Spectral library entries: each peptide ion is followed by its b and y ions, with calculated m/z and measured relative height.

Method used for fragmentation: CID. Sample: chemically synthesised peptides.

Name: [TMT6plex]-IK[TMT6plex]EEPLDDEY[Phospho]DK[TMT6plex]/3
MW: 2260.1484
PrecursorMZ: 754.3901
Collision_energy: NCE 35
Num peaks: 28
343.254 40 b1
350.760 40 b2++
376.276 350 y1
415.281 230 b3++
479.802 639 b4++
491.303 70 y2
528.329 90 b5++
584.871 180 b6++
603.760 20 y7++
642.384 889 b7++
652.286 100 y8++
700.512 999 b2
716.808 30 y9++
734.332 120 y3
764.419 110 b9++
829.555 50 b3
863.375 90 y4
885.934 50 b10++
943.447 519 b11++
958.597 160 b4
959.958 120 y11++
978.402 450 y5
1093.429 100 y6
1168.734 30 b6
1206.513 30 y7
1283.761 30 b7
1303.566 150 y8
1398.788 10 b8

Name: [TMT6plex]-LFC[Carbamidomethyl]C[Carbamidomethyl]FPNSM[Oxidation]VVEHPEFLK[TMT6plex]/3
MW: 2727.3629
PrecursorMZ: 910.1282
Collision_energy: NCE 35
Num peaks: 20
376.276 77 y1
489.360 38 y2
490.323 38 b2
500.295 77 y6++
636.428 115 y3
765.471 77 y4
810.384 77 b4
862.524 999 y5
886.466 38 y13++
933.931 154 b13++
957.452 307 b5
999.582 115 y6
1046.978 38 b15++
1120.512 38 b16++
1128.625 77 y7
1168.548 77 b7
1193.565 38 y17++
1227.693 38 y8
1255.580 77 b8
1729.795 77 b12

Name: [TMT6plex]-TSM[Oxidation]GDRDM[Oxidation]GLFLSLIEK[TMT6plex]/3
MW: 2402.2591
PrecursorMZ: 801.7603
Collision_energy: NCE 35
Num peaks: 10
376.276 666 y1
505.318 999 y2
618.402 666 y3
737.334 333 b5
818.518 333 y5
833.974 666 y12++
836.897 333 b13++
893.435 666 b6
949.981 666 b15++
1014.503 333 b16++

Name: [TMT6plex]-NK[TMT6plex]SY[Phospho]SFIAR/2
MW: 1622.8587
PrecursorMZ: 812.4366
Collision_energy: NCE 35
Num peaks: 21
246.156 130 y2
344.213 60 b1
359.240 70 y3
506.309 100 y4
516.270 20 b4++
559.786 50 b5++
593.341 190 y5
633.320 160 b6++
640.834 280 y8++
689.862 320 b7++
701.471 250 b2
725.381 999 b8++
788.503 150 b3
836.370 110 y6
923.402 240 y7
1031.533 40 b4
1118.565 20 b5
1265.633 90 b6
1280.660 160 y8
1378.717 310 b7
1449.754 360 b8

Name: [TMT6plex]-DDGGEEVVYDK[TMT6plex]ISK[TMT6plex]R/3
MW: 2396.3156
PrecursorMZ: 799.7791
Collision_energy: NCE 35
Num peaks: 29
345.197 80 b1
460.224 310 b2
517.246 20 b3
545.379 999 y5++
574.267 30 b4
602.893 40 y6++
619.409 40 y3
684.424 50 y7++
703.310 110 b5
732.493 70 y4
733.958 80 y8++
783.493 210 y9++
832.352 150 b6
833.422 120 b11++
848.014 120 y10++
889.964 20 b12++
912.535 40 y11++
931.421 150 b7
933.480 100 b13++
941.046 30 y12++
969.557 939 y13++
1027.070 300 y14++
1030.489 60 b8
1089.751 120 y5
1112.109 330 b14++
1193.552 30 b9
1204.778 30 y6
1308.579 330 b10
1367.841 40 y7

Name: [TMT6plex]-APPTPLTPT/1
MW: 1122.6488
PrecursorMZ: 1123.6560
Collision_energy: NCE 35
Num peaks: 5
528.303 40 y5
596.361 150 b4
806.497 120 b6
823.456 999 y8
907.545 360 b7

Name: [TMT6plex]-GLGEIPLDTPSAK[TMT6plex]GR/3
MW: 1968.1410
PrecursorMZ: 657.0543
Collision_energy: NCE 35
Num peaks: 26
287.192 20 b1
330.721 10 y4++
374.237 50 y5++
400.276 30 b2
422.764 80 y6++
457.297 20 b3
473.288 999 y7++
530.801 20 y8++
586.340 200 b4
587.343 60 y9++
635.869 170 y10++
692.411 100 y11++
699.424 260 b5
747.467 20 y5
785.444 60 y13++
796.477 10 b6
841.986 20 y14++
844.520 70 y6
869.511 20 b13++
898.022 40 b14++
909.561 30 b7
945.568 30 y7
1024.588 509 b8
1060.595 20 y8
1125.635 20 b9
1270.732 40 y10

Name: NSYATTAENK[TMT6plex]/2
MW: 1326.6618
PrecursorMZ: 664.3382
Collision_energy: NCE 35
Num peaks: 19
365.146 285 b3
376.276 252 y1
436.183 187 b4
446.750 33 y6++
482.269 33 y7++
490.319 549 y2
537.230 143 b5
563.801 395 y8++
607.317 66 y9++
619.361 999 y3
638.278 285 b6
690.398 692 y4
709.315 143 b7
791.446 516 y5
838.358 143 b8
892.494 538 y6
952.401 99 b9
963.531 373 y7
1126.594 22 y8

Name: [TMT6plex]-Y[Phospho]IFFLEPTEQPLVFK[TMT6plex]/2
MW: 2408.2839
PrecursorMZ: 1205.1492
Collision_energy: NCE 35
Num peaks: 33
376.276 360 y1
473.200 170 b1
523.344 200 y2
545.329 40 y7++
586.284 120 b2
622.413 90 y3
644.379 40 y9++
708.900 70 y10++
733.352 150 b3
735.497 40 y4
765.442 40 y11++
832.549 360 y5
880.421 290 b4
912.511 40 y13++
960.608 250 y6
969.053 130 y14++
993.505 390 b5
1089.651 120 y7
1122.547 839 b6
1190.698 40 y8
1219.600 50 b7
1287.751 999 y9
1320.648 60 b8
1416.794 220 y10
1449.690 110 b9
1529.878 200 y11
1577.749 160 b10
1674.802 40 b11
1676.946 160 y12
1787.886 20 b12
1824.015 70 y13
1886.954 100 b13
1937.099 20 y14

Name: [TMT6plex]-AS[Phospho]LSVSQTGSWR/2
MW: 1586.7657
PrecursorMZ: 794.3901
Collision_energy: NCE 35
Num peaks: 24
301.207 240 b1
361.198 80 y2
448.230 40 y3
468.206 170 b2
504.249 20 y9++
505.252 190 y4
560.791 20 y10++
581.290 90 b3
606.299 280 y5
644.290 20 y11++
668.322 80 b4
734.358 180 y6
767.390 190 b5
821.390 779 y7
854.422 30 b6
920.458 370 y8
982.481 60 b7
1007.490 799 y9
1083.528 20 b8
1120.575 999 y10
1140.550 30 b9
1227.582 10 b10
1287.573 80 y11
1413.661 70 b11